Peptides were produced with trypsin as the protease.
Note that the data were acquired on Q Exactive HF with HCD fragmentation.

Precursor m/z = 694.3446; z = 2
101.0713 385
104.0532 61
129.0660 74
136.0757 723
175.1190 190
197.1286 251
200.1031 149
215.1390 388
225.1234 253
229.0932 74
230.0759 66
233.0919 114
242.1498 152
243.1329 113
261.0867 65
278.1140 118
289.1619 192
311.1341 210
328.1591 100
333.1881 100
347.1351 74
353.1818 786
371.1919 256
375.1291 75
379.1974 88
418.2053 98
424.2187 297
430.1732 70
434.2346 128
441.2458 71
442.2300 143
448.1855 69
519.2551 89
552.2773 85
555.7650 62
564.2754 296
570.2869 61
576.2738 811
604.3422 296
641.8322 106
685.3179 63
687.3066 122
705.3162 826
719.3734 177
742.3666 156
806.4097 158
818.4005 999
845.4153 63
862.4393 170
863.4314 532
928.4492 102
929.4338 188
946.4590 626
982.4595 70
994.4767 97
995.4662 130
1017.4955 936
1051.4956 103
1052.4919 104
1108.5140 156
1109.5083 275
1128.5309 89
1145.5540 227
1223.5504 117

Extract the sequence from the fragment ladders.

The neutral mass calculated from the precursor m/z 694.3446 and charge 2+ is 1386.675 Da.

y ions read from the C-terminal end; the starting point is water plus a proton (19.018):
y1 175.1190: +156.1012 = R
y2 289.1619: +114.0429 = N
y3 418.2053: +129.0434 = E
y4 519.2551: +101.0498 = T
y5 576.2738: +57.0187 = G
y6 705.3162: +129.0424 = E
y7 818.4005: +113.0843 = L/I
y8 946.4590: +128.0585 = Q
y9 1017.4955: +71.0365 = A
y10 1145.5540: +128.0585 = Q
The gap from the last y ion to the whole peptide (MH+) is 242.13, which corresponds to a gap (could be E + L/I, or K + N, in either order)

b ions, from the N-terminus, starting at a proton (1.007):
b2 243.1329: +242.1256 = a gap (could be E + L/I, or K + N, in either order)
b3 371.1919: +128.0590 = Q
b4 442.2300: +71.0381 = A
b5 570.2869: +128.0569 = Q

That gives [242.1256 Da]QAQLEGTENR; these steps do not settle the rest. L = Leu or Ile.

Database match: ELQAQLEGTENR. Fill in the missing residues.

242.1256 = EL (calculated 242.127)
Peptide mass: 1386.674 Da (calculated).

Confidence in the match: 0.99
Fragment matches:
ion	m/z
y7+	818.4005
y9+	1017.4955
y6+	705.3162
y5+	576.2738
b3-H2O+	353.1818
y8+	946.4590
a2+	215.1390
Imm-Q	101.0713
b4-H2O+	424.2187
y10-H2O++	564.2754
b3+	371.1919
b2-H2O+	225.1234
y10+	1145.5540
y2+	289.1619
y1+	175.1190
y8-NH3+	929.4338
int LQ	242.1498
int QA	200.1031
b4+	442.2300
y6-H2O+	687.3066
b2+	243.1329
y8-H2O+	928.4492
int QAQ	328.1591
y3+	418.2053
y10-NH3+	1128.5309
y4+	519.2551
b5-H2O+	552.2773
int LQAQ	441.2458
b5+	570.2869